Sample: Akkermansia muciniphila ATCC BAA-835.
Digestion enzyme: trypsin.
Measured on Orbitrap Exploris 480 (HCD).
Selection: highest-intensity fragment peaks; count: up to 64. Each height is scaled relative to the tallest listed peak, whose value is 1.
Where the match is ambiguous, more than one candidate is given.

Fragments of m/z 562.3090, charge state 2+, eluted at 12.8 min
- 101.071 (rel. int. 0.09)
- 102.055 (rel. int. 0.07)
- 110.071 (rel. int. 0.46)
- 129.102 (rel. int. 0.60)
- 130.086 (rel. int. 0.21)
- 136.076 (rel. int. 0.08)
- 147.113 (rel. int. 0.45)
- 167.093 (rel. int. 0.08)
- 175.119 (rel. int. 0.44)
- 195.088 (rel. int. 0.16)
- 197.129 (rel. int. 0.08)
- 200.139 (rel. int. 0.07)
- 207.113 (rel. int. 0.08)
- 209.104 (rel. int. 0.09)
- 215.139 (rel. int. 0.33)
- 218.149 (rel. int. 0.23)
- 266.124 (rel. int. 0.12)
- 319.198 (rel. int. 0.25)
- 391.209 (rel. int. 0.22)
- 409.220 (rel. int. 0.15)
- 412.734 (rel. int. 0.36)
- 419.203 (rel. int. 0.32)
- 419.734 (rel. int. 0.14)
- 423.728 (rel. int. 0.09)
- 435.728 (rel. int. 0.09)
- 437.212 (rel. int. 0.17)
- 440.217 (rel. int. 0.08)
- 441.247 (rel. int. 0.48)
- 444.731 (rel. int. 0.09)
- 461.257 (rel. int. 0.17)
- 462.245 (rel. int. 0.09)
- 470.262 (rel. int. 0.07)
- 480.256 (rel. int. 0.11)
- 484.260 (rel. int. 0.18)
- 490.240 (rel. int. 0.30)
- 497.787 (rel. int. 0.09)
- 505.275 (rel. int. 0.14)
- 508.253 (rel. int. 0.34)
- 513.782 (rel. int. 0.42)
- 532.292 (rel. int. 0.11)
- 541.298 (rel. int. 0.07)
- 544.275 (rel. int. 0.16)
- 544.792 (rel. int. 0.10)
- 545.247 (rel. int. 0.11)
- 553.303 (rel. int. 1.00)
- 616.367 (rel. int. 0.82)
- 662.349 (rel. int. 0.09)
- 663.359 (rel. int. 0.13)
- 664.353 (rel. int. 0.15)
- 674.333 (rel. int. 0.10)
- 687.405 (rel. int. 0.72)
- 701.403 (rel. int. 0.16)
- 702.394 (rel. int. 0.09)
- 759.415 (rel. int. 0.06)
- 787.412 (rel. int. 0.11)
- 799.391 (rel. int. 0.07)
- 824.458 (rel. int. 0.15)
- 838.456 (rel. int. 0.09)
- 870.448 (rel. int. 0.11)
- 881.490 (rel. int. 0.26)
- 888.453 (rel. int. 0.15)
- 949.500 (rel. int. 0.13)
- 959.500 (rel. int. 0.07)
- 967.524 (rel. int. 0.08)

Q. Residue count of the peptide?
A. Residue count: 11.

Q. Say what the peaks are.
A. 147.11 = y1 | 218.15 = y2 | 319.20 = y3 | 616.37 = y6 | 687.41 = y7 | 824.46 = y8 | 412.73 = y8++ | 881.49 = y9 | 441.25 = y9++ | 497.79 = y10++ | 437.21 = b4 | 508.25 = b5 | 129.10 = y1-H2O | 130.09 = y1-NH3 | 200.14 = y2-H2O | 419.20 = b4-H2O | 490.24 = b5-H2O | 674.33 = b7-H2O | 787.41 = b8-H2O | 888.45 = b9-H2O | 444.73 = b9-H2O++ | 959.50 = b10-H2O | 480.26 = b10-H2O++ | 102.06 = a1 | 215.14 = a2 | 409.22 = a4 | 553.30 = prec-H2O++ | 167.09 = int(GH-CO) | 195.09 = int(GH) | 209.10 = int(HA) | 266.12 = int(GHA) | 470.26 = int(PSITA) | 110.07 = H immonium

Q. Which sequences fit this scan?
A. ELGHAPSITAK, near certain, 99%